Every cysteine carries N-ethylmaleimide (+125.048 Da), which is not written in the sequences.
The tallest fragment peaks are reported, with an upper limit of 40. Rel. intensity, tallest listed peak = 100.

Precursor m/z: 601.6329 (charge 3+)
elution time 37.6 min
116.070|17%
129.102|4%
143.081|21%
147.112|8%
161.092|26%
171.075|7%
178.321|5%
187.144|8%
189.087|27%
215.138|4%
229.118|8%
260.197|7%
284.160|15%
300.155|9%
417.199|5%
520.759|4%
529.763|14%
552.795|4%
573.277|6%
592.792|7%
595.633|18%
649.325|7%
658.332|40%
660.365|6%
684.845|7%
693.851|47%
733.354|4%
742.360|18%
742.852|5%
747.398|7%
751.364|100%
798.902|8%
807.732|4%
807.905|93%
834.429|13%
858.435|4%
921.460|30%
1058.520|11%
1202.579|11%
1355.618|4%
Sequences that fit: {"STLDALGSHSSSSAQNLK": "99%"}
Modified residues: none | Cleavages seen: 13 of 17 | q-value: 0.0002 | Observed mass: 1801.877 Da
Peak assignments: y(1)+ (147.11) | y(2)+ (260.20) | y(6)+ (660.37) | y(7)+ (747.40) | y(8)+ (834.43) | y(9)+ (921.46) | y(10)+ (1058.52) | y(10)++ (529.76) | y(11)++ (573.28) | y(12)+ (1202.58) | y(14)++ (693.85) | y(15)++ (751.36) | y(16)++ (807.91) | y(17)++ (858.44) | b(2)+ (189.09) | b(4)+ (417.20) | b(7)+ (658.33) | y(1)-H2O+ (129.10) | y(10)-H2O++ (520.76) | y(13)-H2O++ (649.33) | y(14)-H2O++ (684.85) | y(15)-H2O++ (742.36) | y(15)-NH3++ (742.85) | y(16)-H2O++ (798.90) | b(2)-H2O+ (171.08) | b(3)-H2O+ (284.16) | a(2)+ (161.09) | prec-H2O+++ (595.63) | int(TL-CO) (187.14) | int(TL) (215.14) | int(LD) (229.12) | int(LDA) (300.16)

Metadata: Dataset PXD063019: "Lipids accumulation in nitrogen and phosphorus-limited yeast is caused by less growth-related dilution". The study covers Yarrowia lipolytica and Rhodotorula toruloides. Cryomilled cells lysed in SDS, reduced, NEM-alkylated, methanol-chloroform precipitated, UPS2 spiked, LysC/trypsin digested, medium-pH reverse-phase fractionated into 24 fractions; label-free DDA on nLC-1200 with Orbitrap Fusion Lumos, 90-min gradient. Sample conditions: strain: IFO0880; material: cells; method: label-free data-dependent acquisition, Orbitrap Fusion Lumos. Proteolysis was carried out with trypsin. Method used for fragmentation: HCD.